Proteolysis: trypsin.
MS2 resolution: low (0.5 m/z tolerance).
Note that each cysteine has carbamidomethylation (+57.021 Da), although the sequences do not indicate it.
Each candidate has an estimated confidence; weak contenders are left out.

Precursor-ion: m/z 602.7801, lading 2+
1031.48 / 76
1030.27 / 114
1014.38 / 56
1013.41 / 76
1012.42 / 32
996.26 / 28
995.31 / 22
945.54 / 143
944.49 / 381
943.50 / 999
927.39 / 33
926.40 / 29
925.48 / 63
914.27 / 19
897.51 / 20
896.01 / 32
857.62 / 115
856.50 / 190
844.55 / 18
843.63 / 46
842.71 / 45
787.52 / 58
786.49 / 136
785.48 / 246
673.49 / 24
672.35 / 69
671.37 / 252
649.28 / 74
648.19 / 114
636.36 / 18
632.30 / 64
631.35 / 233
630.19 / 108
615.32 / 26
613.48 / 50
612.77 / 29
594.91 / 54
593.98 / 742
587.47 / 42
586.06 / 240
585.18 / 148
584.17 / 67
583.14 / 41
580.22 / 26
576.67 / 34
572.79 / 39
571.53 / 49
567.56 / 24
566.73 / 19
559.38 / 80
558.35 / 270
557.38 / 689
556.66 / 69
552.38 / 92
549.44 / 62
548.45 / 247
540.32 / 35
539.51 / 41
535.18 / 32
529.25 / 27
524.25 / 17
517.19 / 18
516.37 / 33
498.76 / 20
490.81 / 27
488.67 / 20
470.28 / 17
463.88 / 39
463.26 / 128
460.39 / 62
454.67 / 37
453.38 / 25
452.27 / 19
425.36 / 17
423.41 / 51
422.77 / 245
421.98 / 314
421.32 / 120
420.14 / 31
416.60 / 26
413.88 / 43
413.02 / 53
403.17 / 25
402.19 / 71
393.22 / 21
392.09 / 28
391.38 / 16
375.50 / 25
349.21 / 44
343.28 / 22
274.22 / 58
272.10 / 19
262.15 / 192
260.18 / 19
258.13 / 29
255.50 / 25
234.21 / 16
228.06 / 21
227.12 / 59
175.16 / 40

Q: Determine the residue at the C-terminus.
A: R = arginine.

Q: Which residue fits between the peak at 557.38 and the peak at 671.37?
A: Spacing 113.99 -> asparagine (N), residue mass 114.04.

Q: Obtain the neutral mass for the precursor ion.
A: M = (m/z − 1.00728) × 2 = 1203.546 Da.

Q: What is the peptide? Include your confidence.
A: TCSANNPWVR (prob. 0.99)

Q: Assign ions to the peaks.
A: 175.16 [y1], 262.15 [b2], 274.22 [y2], 349.21 [b3], 402.19 [b4-H2O], 420.14 [b4], 460.39 [y3], 463.26 [y8-H2O²⁺], 552.38 [y9²⁺], 557.38 [y4], 558.35 [y4 isotope], 593.98 [precursor-H2O²⁺], 630.19 [b6-H2O], 648.19 [b6], 671.37 [y5], 672.35 [y5 isotope], 785.48 [y6], 786.49 [y6 isotope], 856.50 [y7], 857.62 [y7 isotope], 925.48 [y8-H2O], 943.50 [y8], 944.49 [y8 isotope], 1012.42 [b9-H2O], 1013.41 [b9-NH3], 1014.38 [b9-NH3 isotope]

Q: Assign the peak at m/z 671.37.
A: The ion observed at m/z 671.37 is y5. It represents the last 5 residues (NPWVR), charge 1+.

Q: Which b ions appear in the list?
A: b2, b3, b4 and b6.

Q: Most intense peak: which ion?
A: The peak at m/z 943.50 is the ion y8, which here means the last 8 residues (SANNPWVR), charge 1+.

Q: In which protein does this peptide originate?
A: VWFD domain-containing protein (A0A516EZ46), residues 108 to 117.